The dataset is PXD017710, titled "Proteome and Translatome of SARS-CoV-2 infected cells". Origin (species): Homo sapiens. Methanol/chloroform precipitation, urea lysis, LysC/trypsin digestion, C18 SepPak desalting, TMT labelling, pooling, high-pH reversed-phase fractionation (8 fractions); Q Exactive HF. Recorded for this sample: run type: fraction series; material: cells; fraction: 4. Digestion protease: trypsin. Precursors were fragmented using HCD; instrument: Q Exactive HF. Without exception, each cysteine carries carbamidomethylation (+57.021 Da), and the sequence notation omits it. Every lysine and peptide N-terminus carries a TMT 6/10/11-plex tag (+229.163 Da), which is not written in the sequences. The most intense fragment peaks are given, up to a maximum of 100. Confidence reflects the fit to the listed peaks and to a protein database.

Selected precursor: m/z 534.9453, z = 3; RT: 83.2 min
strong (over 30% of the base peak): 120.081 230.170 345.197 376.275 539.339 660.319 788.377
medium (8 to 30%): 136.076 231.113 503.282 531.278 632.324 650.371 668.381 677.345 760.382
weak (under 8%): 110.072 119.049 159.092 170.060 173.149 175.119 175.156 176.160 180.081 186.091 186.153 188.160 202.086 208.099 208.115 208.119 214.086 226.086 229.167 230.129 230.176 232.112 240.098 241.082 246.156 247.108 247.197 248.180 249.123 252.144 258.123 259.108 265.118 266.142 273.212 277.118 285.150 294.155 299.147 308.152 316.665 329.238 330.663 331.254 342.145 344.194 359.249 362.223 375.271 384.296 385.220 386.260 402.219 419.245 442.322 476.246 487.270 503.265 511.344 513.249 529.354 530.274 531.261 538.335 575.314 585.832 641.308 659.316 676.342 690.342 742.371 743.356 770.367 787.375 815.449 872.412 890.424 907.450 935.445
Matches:
* DWEQFEYK	very strong
Modified residues: only the fixed ones
Calculated mass: 1601.8132 Da
Mass error: +0.6 ppm
Share of listed intensity explained: 74%
Bonds covered: 7 of 7
Source protein: Nuclear mitotic apparatus protein 1 (NUMA1, Q14980)
Neutral mass: 1601.814 Da
Stretches of unproven order: none
What each peak is: y1 = 376.275 | y2 = 539.339 | y3 = 668.381 | y4 = 815.449 | b1 = 345.197 | b2 = 531.278 | b3 = 660.319 | b4 = 788.377 | b5 = 935.445 | y1-17 = 359.249 | y3-18 = 650.371 | b4-18 = 770.367 | a2 = 503.282 | a3 = 632.324 | a4 = 760.382 | a5 = 907.450 | internal-FE-28 = 249.123 | internal-FE-18 = 259.108 | internal-FE = 277.118 | immonium F = 120.081 | immonium Y = 136.076 | immonium W = 159.092 | cleaved tag = 230.170